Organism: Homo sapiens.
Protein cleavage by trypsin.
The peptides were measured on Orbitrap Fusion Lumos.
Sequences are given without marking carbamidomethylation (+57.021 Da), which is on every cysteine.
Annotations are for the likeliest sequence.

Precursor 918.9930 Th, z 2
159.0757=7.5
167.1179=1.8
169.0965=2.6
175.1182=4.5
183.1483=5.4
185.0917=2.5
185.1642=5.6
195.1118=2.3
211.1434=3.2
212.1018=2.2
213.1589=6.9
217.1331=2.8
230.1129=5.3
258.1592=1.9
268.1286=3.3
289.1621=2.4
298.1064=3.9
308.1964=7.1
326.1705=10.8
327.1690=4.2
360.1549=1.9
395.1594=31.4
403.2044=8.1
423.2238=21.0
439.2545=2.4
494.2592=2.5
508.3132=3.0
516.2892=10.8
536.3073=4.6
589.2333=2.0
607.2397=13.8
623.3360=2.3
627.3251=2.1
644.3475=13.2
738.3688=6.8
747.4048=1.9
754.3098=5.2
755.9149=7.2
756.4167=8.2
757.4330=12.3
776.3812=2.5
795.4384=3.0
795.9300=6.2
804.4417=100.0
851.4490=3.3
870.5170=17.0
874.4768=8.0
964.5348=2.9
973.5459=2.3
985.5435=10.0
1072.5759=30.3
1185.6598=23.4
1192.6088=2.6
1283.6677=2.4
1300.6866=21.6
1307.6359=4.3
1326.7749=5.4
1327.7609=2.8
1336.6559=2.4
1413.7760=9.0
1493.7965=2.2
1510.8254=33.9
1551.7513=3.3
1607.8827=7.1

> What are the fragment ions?
175.1182 y1, 289.1621 y2, 403.2044 y3, 516.2892 y4, 644.3475 y5, 757.4330 y6, 870.5170 y7, 985.5435 y8, 1072.5759 y9, 1185.6598 y10, 1300.6866 y11, 1413.7760 y12, 1510.8254 y13, 755.9149 y13++, 1607.8827 y14, 804.4417 y14++, 159.0757 b2, 230.1129 b3, 327.1690 b4, 627.3251 y5-NH3, 1283.6677 y11-NH3, 1493.7965 y13-NH3, 795.4384 y14-H2O++, 795.9300 y14-NH3++, 212.1018 b3-H2O, 747.4048 b8-H2O, 167.1179 int(PP-CO), 169.0965 int(AP), 183.1483 int(PL-CO), 195.1118 int(PP), 211.1434 int(PL), 308.1964 int(PPL), 326.1705 int(PLD), 423.2238 int(PPLD), 439.2545 int(PLDL), 536.3073 int(PPLDL), 623.3360 int(PPLDLS), 756.4167 y13++ isotope

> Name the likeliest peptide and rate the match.
SAAPPLDLSDLLQLNNR
Conf.: 0.99

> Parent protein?
Inositol polyphosphate 5-phosphatase K (INPP5K, Q9BT40), residues 25 to 41.

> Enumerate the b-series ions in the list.
b2, b3 and b4.

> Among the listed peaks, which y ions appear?
y1, y2, y3, y4, y5, y6, y7, y8, y9, y10, y11, y12, y13 and y14.